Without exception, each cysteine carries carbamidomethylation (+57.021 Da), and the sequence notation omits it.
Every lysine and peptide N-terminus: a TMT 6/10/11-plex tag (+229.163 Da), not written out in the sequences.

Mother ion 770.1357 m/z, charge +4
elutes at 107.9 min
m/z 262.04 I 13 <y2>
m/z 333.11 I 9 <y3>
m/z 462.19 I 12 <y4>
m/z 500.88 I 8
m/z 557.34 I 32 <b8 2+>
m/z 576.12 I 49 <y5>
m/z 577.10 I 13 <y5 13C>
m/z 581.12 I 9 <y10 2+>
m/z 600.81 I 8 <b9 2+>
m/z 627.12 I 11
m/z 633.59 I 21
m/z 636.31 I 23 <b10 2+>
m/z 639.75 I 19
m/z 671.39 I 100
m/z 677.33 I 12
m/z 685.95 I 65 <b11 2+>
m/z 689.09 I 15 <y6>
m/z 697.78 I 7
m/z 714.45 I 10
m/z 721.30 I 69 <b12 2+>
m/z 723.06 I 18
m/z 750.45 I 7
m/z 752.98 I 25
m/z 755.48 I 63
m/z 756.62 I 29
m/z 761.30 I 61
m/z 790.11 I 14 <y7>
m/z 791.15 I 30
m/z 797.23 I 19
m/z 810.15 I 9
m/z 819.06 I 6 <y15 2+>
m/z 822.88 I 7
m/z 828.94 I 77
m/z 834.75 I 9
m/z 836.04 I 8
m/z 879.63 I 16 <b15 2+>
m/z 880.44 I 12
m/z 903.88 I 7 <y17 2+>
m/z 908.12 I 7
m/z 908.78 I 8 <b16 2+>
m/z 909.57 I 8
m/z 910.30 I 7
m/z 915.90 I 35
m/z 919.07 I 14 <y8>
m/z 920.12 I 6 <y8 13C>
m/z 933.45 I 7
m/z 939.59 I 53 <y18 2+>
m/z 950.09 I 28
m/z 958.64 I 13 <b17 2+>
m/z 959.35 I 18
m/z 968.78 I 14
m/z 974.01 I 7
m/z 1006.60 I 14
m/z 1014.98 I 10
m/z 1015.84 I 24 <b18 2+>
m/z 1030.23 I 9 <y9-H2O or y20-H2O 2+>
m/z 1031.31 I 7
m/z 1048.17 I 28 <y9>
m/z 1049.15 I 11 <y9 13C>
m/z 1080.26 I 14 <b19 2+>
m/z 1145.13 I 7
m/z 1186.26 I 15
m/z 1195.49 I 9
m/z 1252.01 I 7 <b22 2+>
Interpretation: EHGYLGNLSAVASTEGTIEETLNEASR (secure, 99%)
Modified residues: only the fixed ones | Precursor mass error: -0.5 ppm | Share of listed intensity explained: 42% | Bond coverage: 16 of 26 | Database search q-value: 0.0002 | Protein: Reticulon-4 (Rtn4, Q99P72) | Position in protein: 232-258 | Precursor neutral mass: 3076.514 Da

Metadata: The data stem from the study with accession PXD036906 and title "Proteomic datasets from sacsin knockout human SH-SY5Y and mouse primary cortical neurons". This sample is of Mus musculus origin. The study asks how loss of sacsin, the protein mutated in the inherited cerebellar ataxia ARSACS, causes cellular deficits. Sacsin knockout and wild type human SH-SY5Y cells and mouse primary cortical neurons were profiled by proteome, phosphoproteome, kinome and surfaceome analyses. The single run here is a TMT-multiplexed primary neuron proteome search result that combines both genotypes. The proteins underwent trypsin digestion. Tandem mass spectra were obtained by CID. MS2 resolution: low (0.5 m/z tolerance).